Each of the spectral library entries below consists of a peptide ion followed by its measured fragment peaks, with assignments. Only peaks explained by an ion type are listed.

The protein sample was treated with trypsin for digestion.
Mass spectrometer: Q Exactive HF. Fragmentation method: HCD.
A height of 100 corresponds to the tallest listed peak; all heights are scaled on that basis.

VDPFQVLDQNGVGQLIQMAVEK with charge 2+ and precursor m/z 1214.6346
(120.0809,16%) (immonium F)
(129.1023,18%) (y1-H2O)
(130.0863,7%) (y1-NH3)
(147.1128,17%) (y1)
(186.0882,6%) (int(GQ))
(200.1397,10%) (int(QV-CO))
(201.1232,4%) (int(LD-CO))
(215.1024,4%) (b2)
(217.1339,22%) (int(PF-CO))
(228.1346,12%) (int(QV))
(229.1172,5%) (int(LD))
(242.1508,4%) (int(QL))
(245.1289,25%) (int(PF))
(258.1448,16%) (y2-H2O)
(299.1723,7%) (int(GQL))
(312.1556,9%) (b3)
(331.1427,5%) (int(QMA))
(360.1558,8%) (int(DPF))
(373.1878,100%) (int(PFQ))
(375.2198,23%) (y3)
(430.2139,5%) (int(QMAV))
(431.2329,6%) (a4)
(446.2625,28%) (y4)
(456.2470,7%) (int(QVLD))
(459.2248,8%) (b4)
(472.2574,44%) (int(PFQV))
(488.2127,20%) (int(DPFQ))
(570.2549,6%) (b5-NH3)
(577.3030,27%) (y5)
(585.3435,14%) (int(PFQVL))
(587.2833,49%) (b5)
(658.3588,5%) (a6)
(669.3314,7%) (b6-NH3)
(686.3515,47%) (b6)
(688.3389,15%) (y6-NH3)
(700.3688,26%) (int(PFQVLD))
(705.3608,43%) (y6)
(799.4380,16%) (b7)
(818.4464,24%) (y7)
(914.4678,7%) (b8)
(931.5288,19%) (y8)
(1024.5175,5%) (b9-H2O)
(1042.5337,8%) (b9)
(1059.5874,7%) (y9)
(1099.5775,6%) (y10-NH3)
(1116.6084,50%) (y10)
(1156.5684,4%) (b10)
(1272.6971,28%) (y12)
(1369.7100,6%) (y13-NH3)
(1386.7441,21%) (y13)
(1497.7719,14%) (y14-NH3)
(1514.7993,14%) (y14)
(1612.8129,7%) (y15-NH3)
(1629.8339,28%) (y15)
(1725.8906,6%) (y16-NH3)
(1742.9215,30%) (y16)
(1841.9852,13%) (y17)
Certainty: 99%

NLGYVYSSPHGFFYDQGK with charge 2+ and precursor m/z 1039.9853
(120.0808,4%) (immonium F)
(129.1022,14%) (y1-H2O)
(130.0862,6%) (y1-NH3)
(136.0757,38%) (immonium Y)
(147.1128,11%) (y1)
(186.1236,4%) (y2-H2O)
(193.0972,7%) (int(GY-CO))
(200.1394,60%) (a2)
(204.1344,23%) (y2)
(211.1078,9%) (b2-NH3)
(221.0921,11%) (int(GY))
(228.1343,100%) (b2)
(235.1183,4%) (int(PH))
(235.1446,7%) (int(YV-CO))
(263.1391,6%) (int(YV))
(268.1291,7%) (b3-NH3)
(285.1559,77%) (b3)
(314.1830,10%) (y3-H2O)
(315.1661,16%) (y3-NH3)
(320.1618,12%) (int(GYV))
(332.1949,17%) (y3)
(334.1769,7%) (int(LGY))
(420.2250,20%) (a4)
(430.1982,3%) (y4-NH3)
(431.1929,8%) (b4-NH3)
(433.2432,3%) (int(LGYV))
(439.2114,3%) (int(PHGF))
(447.2217,14%) (y4)
(448.2204,39%) (b4)
(519.2946,7%) (a5)
(530.2617,7%) (b5-NH3)
(547.2885,11%) (b5)
(586.2770,4%) (int(PHGFF))
(610.2834,14%) (y5)
(693.3234,4%) (b6-NH3)
(710.3531,3%) (b6)
(749.3392,6%) (int(PHGFFY))
(757.3520,17%) (y6)
(904.4204,9%) (y7)
(926.4258,3%) (y16++)
(961.4420,33%) (y8)
(1080.4839,3%) (y9-H2O)
(1098.4996,19%) (y9)
(1118.5229,3%) (b10)
(1177.5419,6%) (y10-H2O)
(1195.5553,54%) (y10)
(1282.5839,16%) (y11)
(1322.6082,3%) (b12)
(1351.6102,3%) (y12-H2O)
(1352.5958,4%) (y12-NH3)
(1369.6174,30%) (y12)
(1514.6699,5%) (y13-H2O)
(1515.6732,6%) (y13-H2O 13C)
(1532.6824,39%) (y13)
(1614.7404,3%) (b14-H2O)
(1631.7565,17%) (y14)
(1747.7878,4%) (b15)
(1794.8175,3%) (y15)
(1851.8430,7%) (y16)
Certainty: 99%

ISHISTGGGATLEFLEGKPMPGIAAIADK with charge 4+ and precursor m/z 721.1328
(120.0808,72%) (immonium F)
(129.1022,100%) (y1-H2O)
(130.0864,11%) (y1-NH3)
(147.1128,24%) (y1)
(155.0816,10%) (int(PG))
(157.1333,6%) (int(IA-CO))
(185.1284,5%) (int(IA))
(186.1237,40%) (int(GK))
(187.1444,25%) (int(TL-CO))
(197.1285,5%) (int(TL-H2O))
(201.1243,8%) (b2)
(215.1392,22%) (int(TL))
(233.1650,18%) (int(FL-CO))
(243.1342,21%) (int(LE))
(249.1243,17%) (int(EF-CO))
(261.1596,13%) (int(FL))
(262.1397,11%) (y2)
(268.1659,6%) (int(PGI))
(277.1188,12%) (int(EF))
(300.1576,6%) (int(LEG))
(315.1671,10%) (y3-H2O)
(333.1779,17%) (y3)
(338.1823,26%) (b3)
(372.1910,6%) (int(LEF-H2O))
(390.2029,14%) (int(LEF))
(410.2413,10%) (int(PGIAA))
(428.2541,13%) (y9++)
(446.2653,10%) (y4)
(451.2689,17%) (b4)
(482.7463,11%) (b11-H2O++)
(491.7528,6%) (b11++)
(517.2996,12%) (y5)
(523.3268,6%) (int(PGIAAI))
(538.2998,6%) (b5)
(539.2954,6%) (b12-H2O++)
(588.3376,20%) (y6)
(621.3362,6%) (b6-H2O)
(639.3458,6%) (b6)
(696.3709,5%) (b7)
(699.3801,7%) (y14++)
(753.3930,8%) (b8)
(755.9214,6%) (y15++)
(758.4452,10%) (y8)
(810.4125,26%) (b9)
(829.4587,9%) (y16++)
(853.4525,6%) (a10)
(855.4950,55%) (y9)
(881.4485,31%) (b10)
(893.9760,7%) (y17++)
(964.4833,44%) (b11-H2O)
(982.4966,28%) (b11)
(986.5316,5%) (y10)
(1065.5690,6%) (y11-H2O)
(1077.5558,5%) (b12-H2O)
(1083.5870,79%) (y11)
(1095.5822,6%) (b12)
(1224.6218,12%) (b13)
(1268.7050,7%) (y13)
Certainty: 99%

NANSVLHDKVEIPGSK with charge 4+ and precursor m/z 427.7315
(129.1022,89%) (y1-H2O)
(130.0863,33%) (y1-NH3)
(147.1128,53%) (y1)
(158.0923,29%) (a2)
(169.0609,17%) (b2-NH3)
(186.0876,11%) (b2)
(194.6134,18%) (y4++)
(216.1347,10%) (y2-H2O)
(234.1465,20%) (y2)
(242.1141,13%) (int(PGS))
(283.1040,5%) (b3-NH3)
(291.1666,29%) (y3)
(366.1767,5%) (int(LHD))
(370.2087,11%) (y4-H2O)
(388.2194,100%) (y4)
(501.3058,8%) (y5)
(612.3408,5%) (y6-H2O)
(630.3460,10%) (y6)
(729.4184,8%) (y7)
(857.5145,5%) (y8)
(972.5337,6%) (y9)
Certainty: 99%